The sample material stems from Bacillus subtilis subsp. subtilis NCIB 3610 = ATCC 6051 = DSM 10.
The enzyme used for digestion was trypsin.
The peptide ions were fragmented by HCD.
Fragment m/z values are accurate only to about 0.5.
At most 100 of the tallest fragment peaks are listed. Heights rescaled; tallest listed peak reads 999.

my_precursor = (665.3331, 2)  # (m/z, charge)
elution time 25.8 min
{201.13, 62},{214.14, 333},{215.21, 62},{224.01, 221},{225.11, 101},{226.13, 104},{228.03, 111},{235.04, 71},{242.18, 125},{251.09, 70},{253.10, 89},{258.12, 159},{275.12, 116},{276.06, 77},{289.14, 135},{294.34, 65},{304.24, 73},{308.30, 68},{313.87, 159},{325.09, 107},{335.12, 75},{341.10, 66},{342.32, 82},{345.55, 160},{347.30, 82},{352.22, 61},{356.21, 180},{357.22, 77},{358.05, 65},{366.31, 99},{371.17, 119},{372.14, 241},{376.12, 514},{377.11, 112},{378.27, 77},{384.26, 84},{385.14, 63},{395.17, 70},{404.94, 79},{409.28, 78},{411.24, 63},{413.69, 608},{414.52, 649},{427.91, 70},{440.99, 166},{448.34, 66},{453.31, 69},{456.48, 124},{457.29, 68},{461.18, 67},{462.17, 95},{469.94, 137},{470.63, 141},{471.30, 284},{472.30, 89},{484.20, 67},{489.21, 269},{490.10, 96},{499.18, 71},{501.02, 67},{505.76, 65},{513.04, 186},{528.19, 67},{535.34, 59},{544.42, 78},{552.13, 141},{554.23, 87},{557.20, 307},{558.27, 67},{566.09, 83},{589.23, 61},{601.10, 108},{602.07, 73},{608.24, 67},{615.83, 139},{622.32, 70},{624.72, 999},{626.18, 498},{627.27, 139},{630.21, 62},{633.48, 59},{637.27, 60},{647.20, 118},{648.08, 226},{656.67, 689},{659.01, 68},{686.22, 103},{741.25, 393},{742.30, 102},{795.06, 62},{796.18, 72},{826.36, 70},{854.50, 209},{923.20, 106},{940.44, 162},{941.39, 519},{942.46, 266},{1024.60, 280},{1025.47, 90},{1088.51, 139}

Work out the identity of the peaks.
m/z 656.67: p-H2O²⁺
m/z 941.39: y9
m/z 376.12: y4
m/z 626.18: y6
m/z 741.25: y7
m/z 214.14: a2
m/z 489.21: y5
m/z 942.46: y9 isotope
m/z 372.14: b3-NH3
m/z 224.01: b2-H2O
m/z 854.50: y8
m/z 313.87: y6²⁺
m/z 627.27: y6 isotope
m/z 1088.51: y10
m/z 289.14: y3
m/z 242.18: b2
m/z 371.17: b3-H2O or y7²⁺
m/z 377.11: y4 isotope
m/z 686.22: b6-H2O
m/z 742.30: y7 isotope
m/z 490.10: y5 isotope
m/z 608.24: y6-H2O
m/z 589.23: b5

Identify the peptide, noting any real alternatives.
QLM(+15.99)SLDHISGGR (prob. 99%)